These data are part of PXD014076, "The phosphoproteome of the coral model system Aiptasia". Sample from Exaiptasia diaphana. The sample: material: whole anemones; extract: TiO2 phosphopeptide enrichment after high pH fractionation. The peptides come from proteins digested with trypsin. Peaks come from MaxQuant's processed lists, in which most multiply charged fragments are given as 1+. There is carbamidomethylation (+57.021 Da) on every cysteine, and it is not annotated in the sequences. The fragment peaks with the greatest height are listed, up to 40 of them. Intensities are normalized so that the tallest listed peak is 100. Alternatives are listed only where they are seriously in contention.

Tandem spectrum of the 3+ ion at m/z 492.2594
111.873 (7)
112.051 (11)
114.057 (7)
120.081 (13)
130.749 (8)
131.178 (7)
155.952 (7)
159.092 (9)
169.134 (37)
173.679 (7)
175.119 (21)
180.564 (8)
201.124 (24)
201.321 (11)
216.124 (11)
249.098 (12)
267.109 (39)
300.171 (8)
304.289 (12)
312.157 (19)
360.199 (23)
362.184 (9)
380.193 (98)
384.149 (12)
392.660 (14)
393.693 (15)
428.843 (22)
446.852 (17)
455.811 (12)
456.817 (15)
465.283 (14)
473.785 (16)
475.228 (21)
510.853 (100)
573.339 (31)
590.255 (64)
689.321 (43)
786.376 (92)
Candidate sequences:
1. EHLIPVPVDDNAR, probability 0.99
PTMs: none
Cleavages seen: 8 of 12
Stretches of unproven order: E1-H2, I4-V6, N11-A12
Annotated peaks: y1 175.12; y3 360.20; y4 475.23; y5 590.26; y6 689.32; y7 786.38; y7++ 393.69; b2 267.11; b3 380.19; b2-H2O 249.10; b3-H2O 362.18; int(PVD) 312.16